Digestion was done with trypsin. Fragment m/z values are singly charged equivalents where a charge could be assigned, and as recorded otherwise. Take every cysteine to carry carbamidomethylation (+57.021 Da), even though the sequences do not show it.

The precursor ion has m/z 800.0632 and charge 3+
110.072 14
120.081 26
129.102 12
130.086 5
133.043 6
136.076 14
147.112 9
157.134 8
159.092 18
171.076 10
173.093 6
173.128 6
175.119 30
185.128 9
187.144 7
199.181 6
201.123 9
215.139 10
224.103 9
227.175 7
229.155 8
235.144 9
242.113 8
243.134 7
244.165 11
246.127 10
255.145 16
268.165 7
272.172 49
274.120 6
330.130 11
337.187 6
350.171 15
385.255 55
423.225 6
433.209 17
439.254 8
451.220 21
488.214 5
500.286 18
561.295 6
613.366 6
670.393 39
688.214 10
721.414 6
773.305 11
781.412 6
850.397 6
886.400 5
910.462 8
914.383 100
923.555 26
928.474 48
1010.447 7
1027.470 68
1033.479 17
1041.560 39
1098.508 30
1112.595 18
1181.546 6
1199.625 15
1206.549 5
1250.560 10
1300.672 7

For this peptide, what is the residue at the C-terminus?
Arginine, written R.

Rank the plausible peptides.
M[+15.9949]HECNLLLATSALEEGIDLPR
Chance of being right: 0.99

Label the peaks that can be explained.
y1 +R at 175.119, y2 +P at 272.172, y3 +L at 385.255, y4 +D at 500.286, y5 +I at 613.366, y6 +G at 670.393, y8 +EE at 928.474, y9 +L at 1041.560, y10 +A at 1112.595, y11 +S at 1199.625, y12 +T at 1300.672, b5 at 688.214, b7 +LL at 914.383, b8 +L at 1027.470, b9 +A at 1098.508, y2-NH3 at 255.145, y7-H2O at 781.412, y8-H2O at 910.462, b8-NH3 at 1010.447, b10-H2O at 1181.546, LA-CO internal at 157.134, AT internal at 173.093, LA internal at 185.128, LL-CO internal at 199.181, LE-CO internal at 215.139, LL internal at 227.175, LE internal at 243.134, IDLP internal at 439.254, immonium H at 110.072, immonium C(cam) at 133.043

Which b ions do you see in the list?
b5, b7, b8 and b9.